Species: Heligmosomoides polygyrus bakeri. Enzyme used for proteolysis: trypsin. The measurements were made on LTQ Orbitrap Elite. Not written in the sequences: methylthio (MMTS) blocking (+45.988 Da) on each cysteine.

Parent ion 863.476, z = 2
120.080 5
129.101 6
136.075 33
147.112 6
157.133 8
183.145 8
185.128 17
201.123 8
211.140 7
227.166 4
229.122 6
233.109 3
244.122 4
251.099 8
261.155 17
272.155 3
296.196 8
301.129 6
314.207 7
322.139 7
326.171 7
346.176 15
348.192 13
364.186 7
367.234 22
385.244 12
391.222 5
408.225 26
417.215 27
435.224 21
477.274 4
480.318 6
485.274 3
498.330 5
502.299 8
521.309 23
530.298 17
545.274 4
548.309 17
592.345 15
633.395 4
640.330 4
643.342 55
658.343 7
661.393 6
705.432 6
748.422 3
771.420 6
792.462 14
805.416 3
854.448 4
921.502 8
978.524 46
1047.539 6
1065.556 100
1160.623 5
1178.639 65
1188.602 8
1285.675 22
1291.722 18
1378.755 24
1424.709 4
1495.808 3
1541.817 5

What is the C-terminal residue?
Lysine, K.

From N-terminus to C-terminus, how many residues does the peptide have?
It contains 16 residues.

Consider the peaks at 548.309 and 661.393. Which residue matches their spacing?
Observed difference: 113.084. Matching residue: leucine or isoleucine (L/I). Residue mass: 113.084.

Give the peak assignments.
y10: 1065.556
y11: 1178.639
y9: 978.524
imm. Y: 136.075
b4-H2O: 417.215
y3: 408.225
y13: 1378.755
y4: 521.309
b4: 435.224
y12: 1291.722
y2: 261.155
b5-H2O: 530.298
b5: 548.309
b2: 185.128
y5: 592.345
internal YSL-H2O: 346.176
y7: 792.462
b3: 348.192
internal SLAL: 385.244
internal SLL-H2O: 296.196
internal SL: 201.123
y8: 921.502
a2: 157.133
internal SLL: 314.207
internal AYS: 322.139
internal YSL: 364.186
y1-H2O: 129.101
b6: 661.393
y14++: 771.420
y1: 147.112
y6: 705.432
y10-H2O: 1047.539
y14: 1541.817
y11-H2O: 1160.623
imm. F: 120.080
internal YSLL: 477.274
a6: 633.395
b7: 748.422

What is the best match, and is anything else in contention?
  LAYSLLSGESLALFNK 99%